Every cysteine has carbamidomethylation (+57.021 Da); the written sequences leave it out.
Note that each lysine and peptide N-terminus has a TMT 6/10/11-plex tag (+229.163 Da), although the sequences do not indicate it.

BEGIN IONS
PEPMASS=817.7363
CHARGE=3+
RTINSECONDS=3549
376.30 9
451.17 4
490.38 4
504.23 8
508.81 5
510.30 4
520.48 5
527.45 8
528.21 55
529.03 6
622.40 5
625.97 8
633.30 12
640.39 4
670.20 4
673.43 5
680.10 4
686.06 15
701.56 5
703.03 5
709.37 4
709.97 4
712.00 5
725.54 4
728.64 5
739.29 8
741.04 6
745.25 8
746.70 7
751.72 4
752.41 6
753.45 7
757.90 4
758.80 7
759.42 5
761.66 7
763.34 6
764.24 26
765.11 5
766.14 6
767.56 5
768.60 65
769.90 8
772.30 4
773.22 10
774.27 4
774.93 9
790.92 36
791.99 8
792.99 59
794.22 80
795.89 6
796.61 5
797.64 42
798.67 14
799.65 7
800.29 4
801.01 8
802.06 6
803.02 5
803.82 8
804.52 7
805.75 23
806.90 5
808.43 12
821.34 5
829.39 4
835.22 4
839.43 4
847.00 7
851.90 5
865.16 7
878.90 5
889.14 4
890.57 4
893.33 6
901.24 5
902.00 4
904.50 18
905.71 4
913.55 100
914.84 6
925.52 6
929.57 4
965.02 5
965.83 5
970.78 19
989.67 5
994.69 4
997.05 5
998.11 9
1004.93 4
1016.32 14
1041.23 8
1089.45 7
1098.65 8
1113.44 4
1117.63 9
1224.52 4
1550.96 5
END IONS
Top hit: SQT[Phospho]PSPSTLNIDHMEQK (confidence 80%); else S[Phospho]QTPSPSTLNIDHMEQK (confidence 15%)
Positional isomers that this scan does not fully resolve.
Protein: Ral GTPase-activating protein subunit alpha-1 (RALGAPA1, Q6GYQ0) | Protein positions: 1000-1016 | Organism: Homo sapiens
Fragment annotation (best match): {"376.30": "y1", "504.23": "y2", "528.21": "b3-H3PO4", "529.03": "b3-H3PO4 13C", "622.40": "y8^2", "625.97": "b3", "633.30": "y3", "764.24": "y4", "765.11": "y4 13C", "773.22": "y11^2", "821.34": "y12^2", "904.50": "y14-H2O^2", "913.55": "y14^2", "925.52": "b15-H3PO4^2", "1016.32": "y6", "1224.52": "b10-H3PO4"}

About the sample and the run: Derived from Homo sapiens. The study examines how short (3 h) amino acid withdrawal remodels the phosphoproteome of cytosolic and nuclear fractions of HEK293T cells. Fractionated samples from fed and starved cells were combined by TMT labelling, enriched for phosphopeptides and split into high-pH fractions. Conditions of this sample: strain: HEK293T; material: cells; extract: phosphopeptide enrichment (Fe-NTA); fraction: 5. Protein cleavage by trypsin. Spectra were acquired by CID fragmentation; the instrument was Orbitrap Fusion Lumos. Expect fragment mass errors of up to 0.5 m/z.